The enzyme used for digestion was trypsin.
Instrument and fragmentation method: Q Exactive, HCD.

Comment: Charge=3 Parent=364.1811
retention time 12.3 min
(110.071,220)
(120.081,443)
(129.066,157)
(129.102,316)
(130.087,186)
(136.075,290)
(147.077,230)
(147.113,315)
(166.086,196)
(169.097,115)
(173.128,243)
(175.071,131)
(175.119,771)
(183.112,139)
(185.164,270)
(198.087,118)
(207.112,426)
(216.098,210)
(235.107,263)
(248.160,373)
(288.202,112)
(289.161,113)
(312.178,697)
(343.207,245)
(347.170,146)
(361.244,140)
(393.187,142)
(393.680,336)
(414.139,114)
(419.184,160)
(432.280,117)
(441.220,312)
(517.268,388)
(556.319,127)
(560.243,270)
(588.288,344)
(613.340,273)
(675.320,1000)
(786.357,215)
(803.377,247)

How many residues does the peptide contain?
It contains 9 residues.

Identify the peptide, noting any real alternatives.
LSSQSFEHR 0.99

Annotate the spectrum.
175.119 → y1 +R
312.178 → y2 +H
441.220 → y3 +E
588.288 → y4 +F
675.320 → y5 +S
803.377 → y6 +Q
786.357 → y6-17
393.187 → y6-18(2+)
393.680 → y6-17(2+)
183.112 → b2-18
173.128 → a2
147.077 → internal SS-28
175.071 → internal SS
198.087 → internal SQ-18
207.112 → internal SF-28
216.098 → internal SQ
235.107 → internal SF
110.071 → H immonium
120.081 → F immonium